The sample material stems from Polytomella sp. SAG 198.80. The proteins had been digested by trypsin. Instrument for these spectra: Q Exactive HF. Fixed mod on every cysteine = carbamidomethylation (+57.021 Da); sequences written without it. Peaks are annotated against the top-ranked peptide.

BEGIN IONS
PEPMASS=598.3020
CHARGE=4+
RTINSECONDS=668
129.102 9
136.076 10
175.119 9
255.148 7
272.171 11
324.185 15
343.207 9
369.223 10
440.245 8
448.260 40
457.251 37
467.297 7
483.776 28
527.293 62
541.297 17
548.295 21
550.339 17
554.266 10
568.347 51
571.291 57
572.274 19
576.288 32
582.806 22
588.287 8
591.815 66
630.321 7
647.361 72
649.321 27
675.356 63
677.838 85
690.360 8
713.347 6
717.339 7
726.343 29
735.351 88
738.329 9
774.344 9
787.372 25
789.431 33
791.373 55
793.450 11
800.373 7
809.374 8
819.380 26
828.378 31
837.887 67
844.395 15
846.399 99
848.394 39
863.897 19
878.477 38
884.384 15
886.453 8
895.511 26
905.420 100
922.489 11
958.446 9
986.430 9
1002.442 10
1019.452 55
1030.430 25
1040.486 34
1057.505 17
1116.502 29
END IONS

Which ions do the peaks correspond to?
y1 175.119; y2 272.171; y3 369.223; y8 895.511; y8++ 448.260; y9++ 483.776; y10++ 527.293; y11++ 591.815; y12++ 649.321; y13++ 677.838; b5 467.297; b6 568.347; b9 793.450; y2-NH3 255.148; y8-NH3 878.477; y11-H2O++ 582.806; y14-NH3++ 726.343; y16-NH3++ 819.380; b6-H2O 550.339

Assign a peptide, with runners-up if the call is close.
KPVAATPAGENGDESAPTTARPPR
Est. probability: 99%

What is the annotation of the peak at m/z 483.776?
The peak at m/z 483.776 is the ion y9++, which here means the last 9 residues (APTTARPPR), charge 2+.

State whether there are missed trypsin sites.
None were missed.

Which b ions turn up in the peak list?
b5, b6 and b9.

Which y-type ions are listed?
y1, y2, y3, y8, y9, y10, y11, y12 and y13.